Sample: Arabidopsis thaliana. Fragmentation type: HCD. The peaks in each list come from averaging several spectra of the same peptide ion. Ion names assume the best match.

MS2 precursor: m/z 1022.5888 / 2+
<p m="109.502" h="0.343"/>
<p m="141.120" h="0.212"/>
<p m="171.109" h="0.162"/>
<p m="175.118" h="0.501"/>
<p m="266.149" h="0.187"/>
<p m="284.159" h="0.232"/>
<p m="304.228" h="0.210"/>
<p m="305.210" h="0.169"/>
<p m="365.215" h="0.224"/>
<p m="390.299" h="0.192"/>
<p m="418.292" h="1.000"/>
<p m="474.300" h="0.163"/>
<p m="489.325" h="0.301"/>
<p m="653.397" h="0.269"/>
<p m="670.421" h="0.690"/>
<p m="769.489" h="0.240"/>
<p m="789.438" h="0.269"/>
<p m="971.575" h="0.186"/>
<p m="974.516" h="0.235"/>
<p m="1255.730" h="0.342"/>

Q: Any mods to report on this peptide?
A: Yes, this peptide carries an iTRAQ 8-plex tag on the N-terminus.

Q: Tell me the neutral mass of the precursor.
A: 2043.163 Da, i.e. (m/z − 1.00728) × 2.

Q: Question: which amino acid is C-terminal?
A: Arginine [R].

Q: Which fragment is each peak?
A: 175.12 = y1 | 474.30 = y4 | 670.42 = y6 | 769.49 = y7 | 971.58 = y9 | 1255.73 = y12 | 418.29 = b1 | 489.33 = b2 | 789.44 = b5 | 974.52 = b7 | 653.40 = y6-NH3 | 390.30 = a1 | 266.15 = int PVS-H2O | 284.16 = int PVS | 305.21 = intact tag

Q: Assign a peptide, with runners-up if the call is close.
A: (+304.21)-LAGQDANVTTVPVSVLR (almost certain, 99%)